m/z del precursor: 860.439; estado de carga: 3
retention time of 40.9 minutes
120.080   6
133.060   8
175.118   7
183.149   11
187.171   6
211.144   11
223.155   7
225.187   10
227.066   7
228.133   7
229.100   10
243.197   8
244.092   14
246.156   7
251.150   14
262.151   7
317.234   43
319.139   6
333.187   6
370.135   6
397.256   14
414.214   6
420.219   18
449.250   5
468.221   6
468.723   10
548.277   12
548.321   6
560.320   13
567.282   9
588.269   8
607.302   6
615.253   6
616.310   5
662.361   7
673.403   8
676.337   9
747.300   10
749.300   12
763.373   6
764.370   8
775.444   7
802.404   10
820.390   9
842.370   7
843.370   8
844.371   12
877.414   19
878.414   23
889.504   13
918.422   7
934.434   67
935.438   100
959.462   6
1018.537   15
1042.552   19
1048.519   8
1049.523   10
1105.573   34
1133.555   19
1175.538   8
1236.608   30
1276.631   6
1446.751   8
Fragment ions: y3 +HIK at 397.256, y4 +Y at 560.320, y5 +L at 673.403, y9 at 1105.573, y10 +M at 1236.608, y12 +PL at 1446.751, b4 at 449.250, b5 +V at 548.321, b6 +N at 662.361, b7 +L at 775.444, b9 +NE at 1018.537, b10 +D at 1133.555, b10^2+ at 567.282, b11-NH3^2+ at 607.302, int(LYH) at 414.214
Possible identities: {"TPHLVNLNEDPLMSECLLYHIK": "99%"}
PTMs: none
Backbone bonds with an ion: 11 of 21
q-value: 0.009
From protein: Kinesin-like protein KIF1C (KIF1C, O43896)
Protein's organism: Homo sapiens
Precursor neutral mass: 2578.295 Da

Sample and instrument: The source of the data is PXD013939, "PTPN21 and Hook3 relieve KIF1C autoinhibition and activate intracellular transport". The biological source of the sample is Homo sapiens. Purified KIF1C-GFP (with or without PTPN21-FERM) crosslinked with BS3 or EDC/sulfo-NHS, quenched, reduced, alkylated, trypsin digested, C18 stage-tip desalted; nano LC-MS/MS on Orbitrap Fusion, HCD, top speed mode. Sample details: material: purified recombinant KIF1C-GFP; treatment: none (KIF1C alone); salt: 500 mM NaCl. Peptides were produced with trypsin as the protease. The mass spectrometer was Orbitrap Fusion.